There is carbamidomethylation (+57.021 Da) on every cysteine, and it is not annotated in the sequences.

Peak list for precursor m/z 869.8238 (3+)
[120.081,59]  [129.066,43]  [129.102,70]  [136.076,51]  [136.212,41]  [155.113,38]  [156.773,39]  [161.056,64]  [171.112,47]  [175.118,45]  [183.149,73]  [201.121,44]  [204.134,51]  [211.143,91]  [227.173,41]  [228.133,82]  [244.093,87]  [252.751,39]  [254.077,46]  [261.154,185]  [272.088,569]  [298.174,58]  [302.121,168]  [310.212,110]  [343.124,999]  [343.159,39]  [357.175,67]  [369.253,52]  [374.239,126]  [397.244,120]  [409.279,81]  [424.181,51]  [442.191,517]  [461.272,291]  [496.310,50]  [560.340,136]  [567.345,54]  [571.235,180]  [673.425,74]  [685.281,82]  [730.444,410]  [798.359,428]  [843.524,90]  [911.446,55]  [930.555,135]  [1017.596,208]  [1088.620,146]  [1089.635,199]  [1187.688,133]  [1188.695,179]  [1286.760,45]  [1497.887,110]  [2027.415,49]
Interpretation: (+27.99)-DQAVENILLSPLVVASSLGLVSLGGK
Conf.: fairly confident, 90%
Other candidates: none in contention
Molecular formula: C116H199N29O38; Explained intensity: 86%; Cleavages seen: 20 of 25; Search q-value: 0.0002; Taxon: Mus musculus; Neutral mass: 2606.450 Da; Residues the ladder does not order: D1-Q2, L9-L12, G25-K26
Fragment annotation: b3 343.12, b2 272.09, b4 442.19, b7 798.36, y8 730.44, y5 461.27, y11 1017.60, y3 261.15, b5 571.24, y13 isotope 1188.70, y12 1088.62, y6 560.34, y10 930.56, y13 1187.69, y4 374.24, SPLV internal 397.24, PLV internal 310.21, PL internal 211.14, y9 843.52, a2 244.09, b6 685.28, NI internal 228.13, PLVV internal 409.28, y7 673.43, PL-CO internal 183.15, y1-H2O 129.10, ENI internal 357.18, LSP internal 298.17, b8 911.45, PLVVAS internal 567.35, b4-H2O 424.18, y2 204.13, AV internal 171.11, b2-H2O 254.08, y14 1286.76, LS internal 201.12, IL internal 227.17, VEN internal 343.16

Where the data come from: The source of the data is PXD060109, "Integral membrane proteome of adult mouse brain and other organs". Species: Mus musculus. Label-free quantitative proteomics of integral membrane fractions from brain and other organs of adult wild-type mice, used to compare the abundance of calcium transport systems (PMCA, NCX, SERCA) across tissues. There is one run per tissue. Sample details: genotype: wild type; material: spleen; extract: integral membrane fraction (carbonate-extracted); time: adult. The digest was prepared with trypsin.